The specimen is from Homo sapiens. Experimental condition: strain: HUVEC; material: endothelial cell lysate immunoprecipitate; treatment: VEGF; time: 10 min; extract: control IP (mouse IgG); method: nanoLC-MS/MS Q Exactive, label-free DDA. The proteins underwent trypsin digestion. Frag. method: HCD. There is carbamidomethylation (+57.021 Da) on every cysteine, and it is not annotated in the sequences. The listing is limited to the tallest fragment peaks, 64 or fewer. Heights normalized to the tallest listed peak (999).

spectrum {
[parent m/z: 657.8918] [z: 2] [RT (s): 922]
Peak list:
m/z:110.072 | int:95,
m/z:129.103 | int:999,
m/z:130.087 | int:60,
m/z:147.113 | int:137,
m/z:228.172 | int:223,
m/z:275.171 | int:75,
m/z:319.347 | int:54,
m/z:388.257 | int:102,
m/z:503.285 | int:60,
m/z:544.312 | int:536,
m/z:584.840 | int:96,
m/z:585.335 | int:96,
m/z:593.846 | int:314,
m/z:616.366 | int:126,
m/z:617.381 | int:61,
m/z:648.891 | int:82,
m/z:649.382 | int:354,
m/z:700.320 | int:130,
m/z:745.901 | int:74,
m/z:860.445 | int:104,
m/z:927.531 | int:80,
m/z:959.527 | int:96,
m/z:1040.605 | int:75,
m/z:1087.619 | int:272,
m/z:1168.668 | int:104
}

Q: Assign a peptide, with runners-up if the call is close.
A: KVKVNKDDIQK, probability 99%

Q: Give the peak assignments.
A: y1-H2O+ 129.103, y9++ 544.312, precursor-NH3++ 649.382, y10++ 593.846, y9+ 1087.619, b2+ 228.172, y1+ 147.113, b10+ 1168.668, y7+ 860.445, y3+ 388.257, y10-NH3++ 585.335, y8+ 959.527, b10++ 584.840, precursor-H2O++ 648.891, b8+ 927.531, b9+ 1040.605, y2+ 275.171, y4+ 503.285, y1-NH3+ 130.087

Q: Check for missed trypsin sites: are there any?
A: Count: 3. Location: after K1, K3 and K6.

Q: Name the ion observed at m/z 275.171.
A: mz=275.171; ion=y2+; description=the last 2 residues (QK), charge 1+

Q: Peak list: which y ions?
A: y1, y2, y3, y4, y7, y8, y9 and y10.